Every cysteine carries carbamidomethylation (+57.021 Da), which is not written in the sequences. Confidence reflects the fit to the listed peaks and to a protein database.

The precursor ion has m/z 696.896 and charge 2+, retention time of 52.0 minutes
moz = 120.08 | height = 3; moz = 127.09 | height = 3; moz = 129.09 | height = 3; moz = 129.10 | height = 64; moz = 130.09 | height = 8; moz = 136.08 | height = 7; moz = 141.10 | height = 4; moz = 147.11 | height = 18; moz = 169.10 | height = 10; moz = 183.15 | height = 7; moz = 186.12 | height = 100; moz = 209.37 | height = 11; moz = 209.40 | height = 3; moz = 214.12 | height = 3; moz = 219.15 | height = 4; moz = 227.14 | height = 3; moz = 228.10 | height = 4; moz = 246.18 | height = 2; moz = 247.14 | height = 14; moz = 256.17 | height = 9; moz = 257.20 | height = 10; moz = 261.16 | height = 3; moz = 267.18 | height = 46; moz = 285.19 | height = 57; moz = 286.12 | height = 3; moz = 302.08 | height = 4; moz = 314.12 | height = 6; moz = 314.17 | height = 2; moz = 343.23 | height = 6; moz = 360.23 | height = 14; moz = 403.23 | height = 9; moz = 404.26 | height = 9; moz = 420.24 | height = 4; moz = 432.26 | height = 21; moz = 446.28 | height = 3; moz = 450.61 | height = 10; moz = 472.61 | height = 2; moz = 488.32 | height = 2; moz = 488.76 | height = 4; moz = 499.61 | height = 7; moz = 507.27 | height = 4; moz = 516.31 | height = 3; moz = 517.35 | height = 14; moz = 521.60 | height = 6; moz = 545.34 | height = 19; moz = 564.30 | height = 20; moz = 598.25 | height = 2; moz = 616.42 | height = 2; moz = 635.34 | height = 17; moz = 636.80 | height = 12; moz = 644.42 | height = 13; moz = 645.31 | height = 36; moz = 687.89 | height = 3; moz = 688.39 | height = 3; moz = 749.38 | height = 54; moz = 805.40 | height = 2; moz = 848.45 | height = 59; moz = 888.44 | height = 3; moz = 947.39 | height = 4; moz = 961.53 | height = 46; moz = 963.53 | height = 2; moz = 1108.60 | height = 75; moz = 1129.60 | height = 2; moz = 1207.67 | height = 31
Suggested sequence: GKVFLVNAGSSSVK (near certain)
PTMs: none
Molecular formula: C62H105N17O19
Monoisotopic mass: 1391.7773 Da
Matched intensity: 81%
Bonds covered: 11 of 13
Observed mass: 1391.777 Da
Order not fixed by the main ion series: G1-K2
Peak annotations: 120.08 -> Imm-F; 129.10 -> y(1)-H2O; 130.09 -> y(1)-NH3; 147.11 -> y(1); 169.10 -> b(2)-NH3; 186.12 -> b(2); 214.12 -> int. VN; 219.15 -> int. VF-CO; 246.18 -> y(2); 247.14 -> int. VF; 257.20 -> a(3); 261.16 -> int. FL; 267.18 -> b(3)-H2O; 285.19 -> b(3); 360.23 -> int. VFL; 404.26 -> a(4); 420.24 -> y(4); 432.26 -> b(4); 488.32 -> int. KVFL; 507.27 -> y(5); 517.35 -> a(5); 545.34 -> b(5); 564.30 -> y(6); 616.42 -> a(6); 635.34 -> y(7); 644.42 -> b(6); 687.89 -> precursor-H2O 2+; 688.39 -> precursor-NH3 2+; 749.38 -> y(8); 848.45 -> y(9); 961.53 -> y(10); 1108.60 -> y(11); 1129.60 -> b(12)-H2O; 1207.67 -> y(12)

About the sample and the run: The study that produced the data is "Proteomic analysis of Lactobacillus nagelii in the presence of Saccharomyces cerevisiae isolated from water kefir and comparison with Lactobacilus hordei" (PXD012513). Experimental condition: organism: Liquorilactobacillus hordei; strain: TMW 1.1822; material: whole culture cells; treatment: none (single culture); time: 10 hour; medium: water kefir medium. Digested with trypsin. Setup: Q Exactive HF, HCD.